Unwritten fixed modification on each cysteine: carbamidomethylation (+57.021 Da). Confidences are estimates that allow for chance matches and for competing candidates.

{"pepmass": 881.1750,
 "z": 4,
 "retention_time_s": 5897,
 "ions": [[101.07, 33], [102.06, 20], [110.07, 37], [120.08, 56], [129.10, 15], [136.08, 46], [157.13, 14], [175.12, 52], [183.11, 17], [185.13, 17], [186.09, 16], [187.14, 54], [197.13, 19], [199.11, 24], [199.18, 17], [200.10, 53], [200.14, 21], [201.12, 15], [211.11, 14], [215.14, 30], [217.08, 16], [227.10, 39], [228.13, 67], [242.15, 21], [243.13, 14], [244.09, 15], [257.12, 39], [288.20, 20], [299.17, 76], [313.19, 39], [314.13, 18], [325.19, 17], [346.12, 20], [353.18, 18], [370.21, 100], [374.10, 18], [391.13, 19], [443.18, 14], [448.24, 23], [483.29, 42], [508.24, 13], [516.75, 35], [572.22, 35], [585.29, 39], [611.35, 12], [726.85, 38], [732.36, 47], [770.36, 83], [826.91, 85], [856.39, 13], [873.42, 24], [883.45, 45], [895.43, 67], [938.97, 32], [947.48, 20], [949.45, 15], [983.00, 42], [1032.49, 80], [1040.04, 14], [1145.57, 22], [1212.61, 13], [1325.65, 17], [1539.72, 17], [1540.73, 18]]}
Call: INAAIQDM[Oxidation]PESEEIAQLLSGSYIHYFHCLR, probability 0.99
Chemical formula: C155H237N41O49S2
Calculated mass: 3520.6755 Da
Cleavages seen: 20 of 29
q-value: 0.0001
Source protein: CDK5 regulatory subunit-associated protein 3 (CDK5RAP3, Q96JB5)
Residues: 41-70
Organism: Homo sapiens
Measured neutral mass: 3520.671 Da
Order taken from the database: I1-N2, D7-M8, P9-I14, G20-Y22
Ion assignments: 370.21 is b4; 826.91 is y13++; 770.36 is y12++; 1032.49 is y7; 299.17 is b3; 228.13 is b2; 895.43 is y6; 120.08 is imm(F); 200.10 is internal-AQ; 175.12 is y1; 732.36 is y5; 136.08 is imm(Y); 883.45 is y14++; 983.00 is y16++; 483.29 is b5; 585.29 is y4; 257.12 is internal-NAA; 227.10 is internal-PE; 313.19 is internal-AIQ; 726.85 is y11++; 110.07 is imm(H); 572.22 is internal-PESEE; 516.75 is y7++; 101.07 is imm(Q); 938.97 is y15-NH3++; 215.14 is internal-EI-CO; 873.42 is b8; 199.11 is internal-PE-CO; 448.24 is y3; 1145.57 is y8; 200.14 is a2; 242.15 is internal-IQ; 346.12 is internal-ESE; 947.48 is y15++; 102.06 is imm(E); 288.20 is y2; 391.13 is internal-QDM[Oxidation]; 353.18 is b4-NH3; 1540.73 is y12 13C; 314.13 is internal-PES; 183.11 is internal-LS-H2O; 185.13 is internal-AI; 1539.72 is y12; 186.09 is internal-NA; 217.08 is internal-ES; 201.12 is internal-LS; 244.09 is internal-QD; 157.13 is internal-AI-CO; 243.13 is internal-EI; 211.11 is b2-NH3; 443.18 is internal-PESE; 856.39 is b8-NH3; 611.35 is b6

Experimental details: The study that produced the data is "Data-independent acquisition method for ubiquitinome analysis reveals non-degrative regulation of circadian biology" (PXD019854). The sample originates from Homo sapiens. The study develops a data-independent acquisition workflow for antibody-enriched diGly (ubiquitin remnant) peptides and applies it to TNF signaling and the circadian ubiquitinome in human cell lines. Conditions of this sample: strain: U2OS; material: cells; treatment: MG132 (proteasome inhibitor); dose: 10 µM; time: 4 h; medium: DMEM with 10% fetal bovine serum; extract: diGly (K-ε-GG) antibody enrichment; fraction: pool P2. The digest was prepared with trypsin. Fragmentation was carried out by HCD, with Q Exactive as the instrument.